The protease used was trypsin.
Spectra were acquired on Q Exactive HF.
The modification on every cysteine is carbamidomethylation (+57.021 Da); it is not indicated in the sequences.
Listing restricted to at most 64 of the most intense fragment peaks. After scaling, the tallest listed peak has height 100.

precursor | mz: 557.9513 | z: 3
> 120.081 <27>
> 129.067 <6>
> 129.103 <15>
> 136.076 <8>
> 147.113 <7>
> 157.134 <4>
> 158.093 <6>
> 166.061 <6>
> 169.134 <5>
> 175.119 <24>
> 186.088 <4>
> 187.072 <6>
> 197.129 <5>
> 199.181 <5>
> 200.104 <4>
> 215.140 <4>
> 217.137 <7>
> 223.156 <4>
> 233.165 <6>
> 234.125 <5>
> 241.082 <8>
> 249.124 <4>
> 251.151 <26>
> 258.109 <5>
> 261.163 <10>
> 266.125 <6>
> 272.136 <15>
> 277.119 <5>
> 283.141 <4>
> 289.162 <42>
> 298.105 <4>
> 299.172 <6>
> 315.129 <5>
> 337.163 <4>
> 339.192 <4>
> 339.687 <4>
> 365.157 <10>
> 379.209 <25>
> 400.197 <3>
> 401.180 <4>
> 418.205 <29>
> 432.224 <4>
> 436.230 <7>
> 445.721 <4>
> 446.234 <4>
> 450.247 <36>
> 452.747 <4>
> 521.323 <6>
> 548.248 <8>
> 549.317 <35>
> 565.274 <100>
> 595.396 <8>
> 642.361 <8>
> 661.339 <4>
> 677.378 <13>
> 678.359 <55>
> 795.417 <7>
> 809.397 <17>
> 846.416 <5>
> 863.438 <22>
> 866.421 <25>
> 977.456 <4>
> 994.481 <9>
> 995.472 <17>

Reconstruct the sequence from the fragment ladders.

Neutral precursor mass: 1670.832 Da, from m/z 557.9513 at charge 3+.

The y series goes from the C-terminus, and its starting value is water plus a proton (19.018):
y1 175.119: +156.101 = R
y2 289.162: +114.043 = N
y3 418.205: +129.043 = E
y4 565.274: +147.069 = F
y5 678.359: +113.085 = L/I
y6 809.397: +131.038 = M
y7 866.421: +57.024 = G
y8 995.472: +129.051 = E
The last y ion falls 676.37 short of MH+, which corresponds to an unresolved gap

b series, read from the N-terminus, beginning at a proton (1.007):
b2 251.151: +250.144 = a gap that could be H + L/I
b3 379.209: +128.058 = Q
b4 450.247: +71.038 = A
b5 549.317: +99.070 = V
b6 677.378: +128.061 = Q
b 863.438: +186.060 = a gap that could be W, or A + D, or E + G
b 994.481: +131.043 = M

The steps fix (250.144 Da)QAVQEGMLFENR, where a mass stands for residues that they leave open. Leu and Ile weigh the same, so both are written L.

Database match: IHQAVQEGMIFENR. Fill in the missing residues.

250.144 Da is IH, whose residues add up to 250.143.
Calculated mass 1670.820 Da; observed 1670.832 Da.

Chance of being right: 0.99
What each peak is: F immonium at 120.081, y1-NH3 at 158.093, y1 at 175.119, internal EG at 187.072, internal QA at 200.104, a2 at 223.156, internal IF-CO at 233.165, internal FE-CO at 249.124, b2 at 251.151, internal QE at 258.109, internal IF at 261.163, internal HQ at 266.125, y2-NH3 at 272.136, internal FE at 277.119, y4 2+ at 283.141, y2 at 289.162, internal QAV at 299.172, internal QEG at 315.129, internal HQA at 337.163, b6 2+ at 339.192, y5 2+ at 339.687, b3 at 379.209, y3-H2O at 400.197, y3-NH3 at 401.180, y3 at 418.205, b8 2+ at 432.224, internal HQAV at 436.230, b4 at 450.247, a5 at 521.323, y4-NH3 at 548.248, b5 at 549.317, y4 at 565.274, y5-NH3 at 661.339, b6 at 677.378, y5 at 678.359, y6 at 809.397, b8-NH3 at 846.416, b8 at 863.438, y7 at 866.421, b9-NH3 at 977.456, b9 at 994.481, y8 at 995.472